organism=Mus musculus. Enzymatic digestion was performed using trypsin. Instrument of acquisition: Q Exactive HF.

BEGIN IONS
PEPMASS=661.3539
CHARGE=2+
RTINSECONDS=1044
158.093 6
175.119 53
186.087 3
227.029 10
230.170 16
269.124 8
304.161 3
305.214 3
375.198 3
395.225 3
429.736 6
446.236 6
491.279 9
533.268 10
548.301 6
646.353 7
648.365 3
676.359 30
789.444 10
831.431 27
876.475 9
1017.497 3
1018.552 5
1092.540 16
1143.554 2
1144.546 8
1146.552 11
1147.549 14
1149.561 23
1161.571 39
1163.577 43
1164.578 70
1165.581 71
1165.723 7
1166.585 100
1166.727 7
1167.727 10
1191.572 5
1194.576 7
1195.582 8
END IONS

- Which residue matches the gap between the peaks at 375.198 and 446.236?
  Between the peaks lies a gap of 71.038, matching alanine (A), for which the residue mass is 71.037.

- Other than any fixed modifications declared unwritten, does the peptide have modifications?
  Yes. What should be reported: a TMTpro tag on the N-terminus.

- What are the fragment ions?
  175.12  y1
304.16  y2
375.20  y3
446.24  y4
533.27  y5
646.35  y6
831.43  y8
491.28  b2
548.30  b3
676.36  b4
789.44  b5
876.48  b6
1018.55  b8
158.09  y1-NH3
648.37  a4
305.21  cleaved tag

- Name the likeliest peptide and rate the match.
  [TMTpro]-GEGQLSAAER (prob. 0.99)